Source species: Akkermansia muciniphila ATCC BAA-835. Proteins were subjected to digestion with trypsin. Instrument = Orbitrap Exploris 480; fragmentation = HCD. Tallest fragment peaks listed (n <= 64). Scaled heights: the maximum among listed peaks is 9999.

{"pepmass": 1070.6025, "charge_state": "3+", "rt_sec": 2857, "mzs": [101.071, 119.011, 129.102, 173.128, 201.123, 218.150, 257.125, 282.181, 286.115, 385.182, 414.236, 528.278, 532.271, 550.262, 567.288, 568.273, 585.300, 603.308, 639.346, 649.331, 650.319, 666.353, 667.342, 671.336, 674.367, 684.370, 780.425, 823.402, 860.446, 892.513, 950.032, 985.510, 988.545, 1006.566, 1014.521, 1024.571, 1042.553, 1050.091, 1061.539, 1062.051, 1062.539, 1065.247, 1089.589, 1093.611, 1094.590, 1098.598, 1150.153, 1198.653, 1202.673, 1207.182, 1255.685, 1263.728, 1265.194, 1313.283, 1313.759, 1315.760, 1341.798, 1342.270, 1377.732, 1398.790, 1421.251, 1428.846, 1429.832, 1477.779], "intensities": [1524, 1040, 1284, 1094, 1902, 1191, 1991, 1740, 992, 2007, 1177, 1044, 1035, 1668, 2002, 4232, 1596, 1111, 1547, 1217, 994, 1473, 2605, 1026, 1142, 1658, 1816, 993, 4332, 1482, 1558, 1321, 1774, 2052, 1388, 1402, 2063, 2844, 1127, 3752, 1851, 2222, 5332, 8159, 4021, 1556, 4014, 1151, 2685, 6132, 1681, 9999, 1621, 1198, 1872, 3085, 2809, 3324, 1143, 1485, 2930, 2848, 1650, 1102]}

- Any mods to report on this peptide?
  No, nothing to report.

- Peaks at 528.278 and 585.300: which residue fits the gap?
  For a gap of 57.022, the match is glycine (G), with residue mass 57.021.

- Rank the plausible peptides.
  VTVNNGVLNLSSLDAANVILITKGSLANAEAK 99%

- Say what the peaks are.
  129.102 y1-H2O | 173.128 a2 | 201.123 b2 | 218.150 y2 | 257.125 internal AAN | 282.181 b3-H2O | 286.115 internal NNG | 385.182 internal VNNG | 414.236 b4 | 528.278 b5 | 532.271 y5 | 567.288 b6-H2O | 568.273 b6-NH3 | 585.300 b6 | 603.308 y6 | 666.353 b7-H2O | 667.342 b7-NH3 | 684.370 b7 | 780.425 b8-NH3 | 860.446 y9 | 892.513 y18++ | 950.032 y19++ | 988.545 y10 | 1006.566 y20++ | 1024.571 b10 | 1050.091 y21++ | 1089.589 y11 | 1093.611 y22++ | 1094.590 b11-NH3 | 1150.153 y23++ | 1198.653 b12 | 1202.673 y12 | 1207.182 y24++ | 1263.728 y25++ | 1315.760 y13 | 1398.790 y28++ | 1428.846 y14

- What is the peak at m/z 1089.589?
  The peak at m/z 1089.589 comes from y11, that is, the last 11 residues (TKGSLANAEAK), charge 1+.

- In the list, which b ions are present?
  b2, b4, b5, b6, b7, b10 and b12.

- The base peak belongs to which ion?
  m/z 1263.728: y25++, the last 25 residues (LNLSSLDAANVILITKGSLANAEAK), charge 2+.